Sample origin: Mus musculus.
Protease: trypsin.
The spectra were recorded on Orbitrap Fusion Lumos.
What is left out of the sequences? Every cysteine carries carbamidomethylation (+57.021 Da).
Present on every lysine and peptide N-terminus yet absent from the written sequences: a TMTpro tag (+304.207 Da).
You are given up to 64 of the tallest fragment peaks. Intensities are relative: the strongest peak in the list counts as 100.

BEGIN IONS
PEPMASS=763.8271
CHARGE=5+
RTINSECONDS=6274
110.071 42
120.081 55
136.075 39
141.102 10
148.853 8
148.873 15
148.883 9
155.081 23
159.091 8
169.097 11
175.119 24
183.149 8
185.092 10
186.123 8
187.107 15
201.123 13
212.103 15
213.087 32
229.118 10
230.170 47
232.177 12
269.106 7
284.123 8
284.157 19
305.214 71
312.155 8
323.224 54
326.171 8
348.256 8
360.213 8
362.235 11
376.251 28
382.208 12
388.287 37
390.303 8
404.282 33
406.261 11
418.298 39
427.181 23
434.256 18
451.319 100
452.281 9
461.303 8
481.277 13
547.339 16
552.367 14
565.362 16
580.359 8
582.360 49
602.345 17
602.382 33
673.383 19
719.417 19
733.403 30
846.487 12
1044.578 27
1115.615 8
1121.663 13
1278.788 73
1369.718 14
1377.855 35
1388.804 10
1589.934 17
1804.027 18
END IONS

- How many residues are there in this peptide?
  The peptide is 27 residues long.

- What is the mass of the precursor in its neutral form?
  That works out to 3814.099 Da: (m/z − 1.00728) × 5.

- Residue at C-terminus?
  Lysine, K.

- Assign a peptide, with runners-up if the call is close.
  {"LEGEIKVPDVDISSPGINVEAPDIHMK": "99%"}

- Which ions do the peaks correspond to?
  451.319,y1
582.360,y2
719.417,y3
360.213,y3 2+
1044.578,y6
1115.615,y7
418.298,b1
547.339,b2
733.403,b4
846.487,b5
1278.788,b6
1377.855,b7
1589.934,b9
1804.027,b11
390.303,a1
284.123,int APD
312.155,int VPD
326.171,int PDI
382.208,int PGIN
427.181,int PDVD
481.277,int PGINV
110.071,Imm-H
305.214,cleaved tag